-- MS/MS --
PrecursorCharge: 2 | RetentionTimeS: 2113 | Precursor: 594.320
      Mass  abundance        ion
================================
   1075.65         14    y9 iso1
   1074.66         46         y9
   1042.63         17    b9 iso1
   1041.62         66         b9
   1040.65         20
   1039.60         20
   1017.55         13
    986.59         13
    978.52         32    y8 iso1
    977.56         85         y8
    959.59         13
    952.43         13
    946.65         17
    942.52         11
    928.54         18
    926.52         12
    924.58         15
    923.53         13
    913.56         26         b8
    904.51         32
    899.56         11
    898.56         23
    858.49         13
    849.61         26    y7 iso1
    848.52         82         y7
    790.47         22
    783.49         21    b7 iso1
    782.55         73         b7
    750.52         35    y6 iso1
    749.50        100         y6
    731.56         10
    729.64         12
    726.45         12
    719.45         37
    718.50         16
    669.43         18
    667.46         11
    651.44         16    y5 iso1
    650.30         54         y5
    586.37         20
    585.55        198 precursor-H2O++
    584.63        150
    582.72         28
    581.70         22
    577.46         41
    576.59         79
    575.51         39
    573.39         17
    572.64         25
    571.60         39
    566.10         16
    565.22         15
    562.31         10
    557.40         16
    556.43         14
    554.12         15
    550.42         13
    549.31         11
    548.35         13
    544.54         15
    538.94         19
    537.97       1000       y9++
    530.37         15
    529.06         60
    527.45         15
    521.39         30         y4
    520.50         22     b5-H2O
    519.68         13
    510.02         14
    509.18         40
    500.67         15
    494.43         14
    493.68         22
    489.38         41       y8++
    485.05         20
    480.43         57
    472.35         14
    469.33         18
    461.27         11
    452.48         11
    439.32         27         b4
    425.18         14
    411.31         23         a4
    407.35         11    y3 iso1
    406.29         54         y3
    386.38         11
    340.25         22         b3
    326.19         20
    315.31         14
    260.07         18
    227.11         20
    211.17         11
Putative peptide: IPEVVEDMKK
Chance of being right: 0.99
Molecular formula: C52H90N12O17S; Calculated mass: 1186.6268 Da; Source protein: L-fucose isomerase (SAMN02745229_03250, A0A1M6BYV3); Position in protein: 218-227; Protein's organism: Butyrivibrio fibrisolvens; Observed mass: 1186.625 Da; Order not shown by the fragments: none

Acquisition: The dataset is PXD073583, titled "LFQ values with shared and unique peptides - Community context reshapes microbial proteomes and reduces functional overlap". The sample: medium: YCFA medium. Peptides were produced with trypsin as the protease. Peptides were fragmented with CID. MS2 resolution: low (0.5 m/z tolerance).